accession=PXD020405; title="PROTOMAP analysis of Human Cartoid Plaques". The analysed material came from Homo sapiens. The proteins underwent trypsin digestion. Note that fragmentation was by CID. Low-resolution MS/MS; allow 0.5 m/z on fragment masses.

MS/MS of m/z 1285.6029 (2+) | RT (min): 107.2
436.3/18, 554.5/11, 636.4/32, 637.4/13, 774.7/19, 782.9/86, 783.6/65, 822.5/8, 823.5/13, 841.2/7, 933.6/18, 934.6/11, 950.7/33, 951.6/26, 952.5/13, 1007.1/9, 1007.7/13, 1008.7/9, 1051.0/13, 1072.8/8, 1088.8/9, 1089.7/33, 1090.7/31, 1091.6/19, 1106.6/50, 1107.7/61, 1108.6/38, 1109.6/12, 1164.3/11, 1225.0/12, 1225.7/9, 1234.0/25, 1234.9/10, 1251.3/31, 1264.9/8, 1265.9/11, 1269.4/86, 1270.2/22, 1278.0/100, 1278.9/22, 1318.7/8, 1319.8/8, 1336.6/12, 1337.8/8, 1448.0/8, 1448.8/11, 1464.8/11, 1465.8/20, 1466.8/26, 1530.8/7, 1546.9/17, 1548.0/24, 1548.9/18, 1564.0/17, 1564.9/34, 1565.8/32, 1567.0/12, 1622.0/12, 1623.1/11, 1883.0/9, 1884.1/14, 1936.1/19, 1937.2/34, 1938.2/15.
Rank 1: AC(pam)LISLGYDVENDRQGEAEFNR
Estimated probability: 35%
Next best: other, 65%
Identified fragments: 436.3 -> y3, 636.4 -> y5, 822.5 -> y7, 950.7 -> y8, 1564.0 -> y13, 782.9 -> y13++, 1007.7 -> b9, 933.6 -> y8-NH3, 1318.7 -> y11-NH3, 1546.9 -> y13-NH3, 1106.6 -> y9 or b10, 1464.8 -> b13 or y12, 637.4 -> y5 isotope, 934.6 -> y8-NH3 isotope, 1008.7 -> b9 isotope, 1319.8 -> y11-NH3 isotope